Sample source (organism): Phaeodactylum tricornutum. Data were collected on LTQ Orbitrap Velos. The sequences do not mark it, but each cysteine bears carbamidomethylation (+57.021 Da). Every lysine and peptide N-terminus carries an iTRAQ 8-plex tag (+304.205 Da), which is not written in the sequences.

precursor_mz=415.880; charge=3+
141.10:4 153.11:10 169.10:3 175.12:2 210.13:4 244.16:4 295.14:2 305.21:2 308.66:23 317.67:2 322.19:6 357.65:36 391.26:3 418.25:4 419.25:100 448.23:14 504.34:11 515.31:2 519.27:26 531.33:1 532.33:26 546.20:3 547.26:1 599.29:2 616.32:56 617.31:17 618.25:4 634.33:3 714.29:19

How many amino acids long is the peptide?
A total of 8 residues.

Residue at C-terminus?
That is arginine (R).

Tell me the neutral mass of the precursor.
The value is 1244.618 Da, the product of (m/z − 1.00728) and 3.

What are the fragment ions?
175.12 is y1 +R | 322.19 is y2 +F | 546.20 is y4 +GS[Phospho] | 714.29 is y6 +PA | 357.65 is y6++ | 419.25 is b1 +N | 532.33 is b2 +L | 448.23 is y4-H3PO4 | 519.27 is y5-H3PO4 | 616.32 is y6-H3PO4 | 308.66 is y6-H3PO4++ | 515.31 is b2-NH3 | 391.26 is a1 | 504.34 is a2 | 141.10 is internal PA-CO | 169.10 is internal PA | 305.21 is cleaved tag | 617.31 is y6-H3PO4 M+1

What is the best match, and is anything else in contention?
#1 NLPAGS[Phospho]FR, high

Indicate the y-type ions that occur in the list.
y1, y2, y4 and y6.

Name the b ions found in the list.
b1 and b2.

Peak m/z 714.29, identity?
m/z 714.29 corresponds to y6, i.e. the last 6 residues (PAGSFR), charge 1+.